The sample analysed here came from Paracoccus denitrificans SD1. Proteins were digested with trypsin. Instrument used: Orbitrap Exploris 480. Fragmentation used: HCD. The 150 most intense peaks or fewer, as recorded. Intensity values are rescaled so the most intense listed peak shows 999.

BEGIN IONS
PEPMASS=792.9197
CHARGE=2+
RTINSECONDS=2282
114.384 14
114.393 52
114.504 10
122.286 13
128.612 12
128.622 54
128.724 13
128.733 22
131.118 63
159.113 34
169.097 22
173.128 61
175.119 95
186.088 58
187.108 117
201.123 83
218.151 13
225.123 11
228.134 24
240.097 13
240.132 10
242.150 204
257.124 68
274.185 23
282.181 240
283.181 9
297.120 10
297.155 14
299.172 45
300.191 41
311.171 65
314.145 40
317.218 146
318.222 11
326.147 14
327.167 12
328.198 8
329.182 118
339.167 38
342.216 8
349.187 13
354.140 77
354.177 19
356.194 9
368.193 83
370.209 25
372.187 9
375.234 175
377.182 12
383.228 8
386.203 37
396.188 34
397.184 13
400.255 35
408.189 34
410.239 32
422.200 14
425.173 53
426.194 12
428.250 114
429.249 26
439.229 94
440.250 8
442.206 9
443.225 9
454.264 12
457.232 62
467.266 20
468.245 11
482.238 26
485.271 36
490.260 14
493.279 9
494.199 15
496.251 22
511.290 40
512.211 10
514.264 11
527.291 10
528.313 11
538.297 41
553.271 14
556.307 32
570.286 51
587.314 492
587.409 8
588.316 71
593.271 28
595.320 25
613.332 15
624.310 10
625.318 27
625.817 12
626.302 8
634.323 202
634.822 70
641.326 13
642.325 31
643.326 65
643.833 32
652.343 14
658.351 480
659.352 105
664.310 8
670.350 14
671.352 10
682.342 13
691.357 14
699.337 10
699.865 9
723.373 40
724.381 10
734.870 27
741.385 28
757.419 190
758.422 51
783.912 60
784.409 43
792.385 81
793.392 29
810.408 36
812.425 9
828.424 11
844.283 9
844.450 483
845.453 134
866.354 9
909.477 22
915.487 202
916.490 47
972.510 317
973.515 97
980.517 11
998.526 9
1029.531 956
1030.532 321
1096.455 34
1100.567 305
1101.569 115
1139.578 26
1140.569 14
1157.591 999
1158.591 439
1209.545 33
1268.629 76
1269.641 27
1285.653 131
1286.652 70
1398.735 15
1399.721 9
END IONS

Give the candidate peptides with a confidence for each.
VSLQGAGGASVAPDTVR [99%]

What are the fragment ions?
y(13)+ 1157.591
y(11)+ 1029.531
y(5)+ 587.314
y(8)+ 844.450
y(6)+ 658.351
y(13)+ iso1 1158.591
y(11)+ iso1 1030.532
y(10)+ 972.510
y(12)+ 1100.567
b(3)-H2O+ 282.181
internal LQ 242.150
y(9)+ 915.487
y(14)-H2O++ 634.323
y(7)+ 757.419
y(3)+ 375.234
y(8)+ iso1 845.453
y(14)+ 1285.653
internal SLQ 329.182
b(2)+ 187.108
y(12)+ iso1 1101.569
b(4)+ 428.250
y(6)+ iso1 659.352
y(10)+ iso1 973.515
y(1)+ 175.119
internal SL 201.123
y(14)-NH3+ 1268.629
y(5)+ iso1 588.316
y(14)-H2O++ iso1 634.822
y(14)+ iso1 1286.652
internal QGA 257.124
y(14)++ 643.326
internal SLQ-H2O 311.171
internal SL-CO 173.128
p-H2O++ 783.912
internal QG 186.088
y(7)+ iso1 758.422
y(5)-NH3+ 570.286
y(9)+ iso1 916.490
internal LQG 299.172
p-H2O++ iso1 784.409
b(6)-H2O+ 538.297
b(3)+ 300.191
b(9)-H2O+ 723.373
internal QGAG 314.145
internal SLQG 386.203
b(5)+ 485.271
b(10)-H2O+ 810.408
a(4)+ 400.255
a(2)+ 159.113
y(14)++ iso1 643.833
b(6)+ 556.307
b(4)-H2O+ 410.239
b(9)+ 741.385
y(16)-NH3++ 734.870
y(14)-NH3+ iso1 1269.641
b(4)+ iso1 429.249
y(13)-H2O+ 1139.578
b(7)-H2O+ 595.320
internal LQGA 370.209
y(2)+ 274.185
b(11)-H2O+ 909.477
b(2)-H2O+ 169.097
b(5)-H2O+ 467.266
b(7)+ 613.332
y(15)+ 1398.735
y(4)+ 490.260
b(8)+ 670.350
y(15)-NH3++ 691.357
b(8)-H2O+ 652.343
y(6)-NH3+ 641.326
b(10)+ 828.424
a(6)+ 528.313
b(5)-NH3+ 468.245
b(12)-H2O+ 980.517
b(9)-H2O+ iso1 724.381
b(8)+ iso1 671.352
b(12)+ 998.526
y(15)++ 699.865
b(3)-H2O+ iso1 283.181

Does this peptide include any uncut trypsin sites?
None present.

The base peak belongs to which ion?
The peak at m/z 1157.591 is y(13)+: the last 13 residues (GAGGASVAPDTVR), charge 1+.

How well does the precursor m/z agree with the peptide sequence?
Compared with the calculated m/z (792.9206), the error amounts to -1.2 ppm.